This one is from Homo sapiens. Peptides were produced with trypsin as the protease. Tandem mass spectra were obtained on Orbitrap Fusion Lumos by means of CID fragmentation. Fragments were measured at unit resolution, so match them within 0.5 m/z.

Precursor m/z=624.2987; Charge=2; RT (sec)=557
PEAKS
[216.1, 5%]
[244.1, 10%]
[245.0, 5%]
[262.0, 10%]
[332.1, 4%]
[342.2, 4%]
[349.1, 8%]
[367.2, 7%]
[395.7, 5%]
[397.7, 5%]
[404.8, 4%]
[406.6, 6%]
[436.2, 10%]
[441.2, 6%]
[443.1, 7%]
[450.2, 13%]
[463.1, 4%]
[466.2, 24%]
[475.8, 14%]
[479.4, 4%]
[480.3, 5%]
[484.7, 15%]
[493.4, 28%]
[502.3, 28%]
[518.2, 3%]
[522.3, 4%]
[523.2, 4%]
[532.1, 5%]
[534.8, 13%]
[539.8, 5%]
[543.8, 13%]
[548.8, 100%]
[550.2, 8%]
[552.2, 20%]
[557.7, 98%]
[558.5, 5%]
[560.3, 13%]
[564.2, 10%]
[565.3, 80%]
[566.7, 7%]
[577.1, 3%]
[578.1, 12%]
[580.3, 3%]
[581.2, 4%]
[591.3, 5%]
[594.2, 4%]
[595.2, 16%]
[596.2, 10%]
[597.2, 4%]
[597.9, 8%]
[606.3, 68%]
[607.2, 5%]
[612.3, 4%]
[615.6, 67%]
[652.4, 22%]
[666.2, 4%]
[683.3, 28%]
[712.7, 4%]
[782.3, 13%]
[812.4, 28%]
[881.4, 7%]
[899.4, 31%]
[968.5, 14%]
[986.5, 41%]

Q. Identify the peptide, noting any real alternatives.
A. [TMT6plex]-HVVSC[Carbamidomethyl]SSQD - 0.99

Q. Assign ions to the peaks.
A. 244.1 is y2-H2O+; 262.0 is y2+; 332.1 is y3-NH3+; 349.1 is y3+; 367.2 is b1+; 436.2 is y4+; 450.2 is b6++; 466.2 is b2+; 557.7 is b8++; 565.3 is b3+; 578.1 is y5-H2O+; 596.2 is y5+; 597.2 is y5+ M+1; 615.6 is precursor-H2O++; 652.4 is b4+; 666.2 is y6-NH3+; 683.3 is y6+; 782.3 is y7+; 812.4 is b5+; 899.4 is b6+; 968.5 is b7-H2O+; 986.5 is b7+

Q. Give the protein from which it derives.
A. DNA repair protein XRCC1 (XRCC1, P18887), residues 8 to 16.